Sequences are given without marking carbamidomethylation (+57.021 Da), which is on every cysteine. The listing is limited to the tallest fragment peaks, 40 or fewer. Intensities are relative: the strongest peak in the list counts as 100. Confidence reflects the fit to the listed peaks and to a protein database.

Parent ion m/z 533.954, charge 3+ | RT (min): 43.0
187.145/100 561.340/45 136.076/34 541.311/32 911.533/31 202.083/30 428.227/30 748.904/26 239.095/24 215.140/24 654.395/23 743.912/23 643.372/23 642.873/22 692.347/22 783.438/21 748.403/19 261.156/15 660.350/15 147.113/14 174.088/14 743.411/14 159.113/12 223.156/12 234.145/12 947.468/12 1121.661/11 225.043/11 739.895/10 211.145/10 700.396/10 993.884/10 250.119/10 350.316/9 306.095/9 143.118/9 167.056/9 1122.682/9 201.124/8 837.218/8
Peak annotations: 147.113: y1 +K, 234.145: y2 +S, 428.227: y4 +GH, 541.311: y5 +I, 654.395: y6 +I, 783.438: y7 +E, 911.533: y8 +K, 1121.661: y10 +PI, 561.340: y10++, 642.873: y11++ +Y, 743.411: y13++ +SN, 202.083: b2 +NS, 174.088: a2, 211.145: int(PI), 136.076: imm. Y, 643.372: y11++ 13C, 743.912: y13++ 13C
Peptide call: NSNYPIKEIIGHSK
Estimated confidence: secure
PTMs: none
Elemental formula: C71H114N20O22
Calculated monoisotopic mass: 1598.8417 Da
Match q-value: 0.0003
From protein: Protein transport protein SEC31, putative (PBANKA_0311000, A0A509ACF2)
Residues: 276-289
Organism: Plasmodium berghei
Measured neutral mass: 1598.840 Da
Residues the ladder does not order: P5-I6, G11-H12

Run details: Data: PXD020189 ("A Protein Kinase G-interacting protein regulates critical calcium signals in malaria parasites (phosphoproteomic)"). The sample originates from Plasmodium berghei ANKA. Sample conditions: strain: ANKA. Proteins were proteolysed with trypsin. The instrument in this experiment was Orbitrap Fusion Lumos.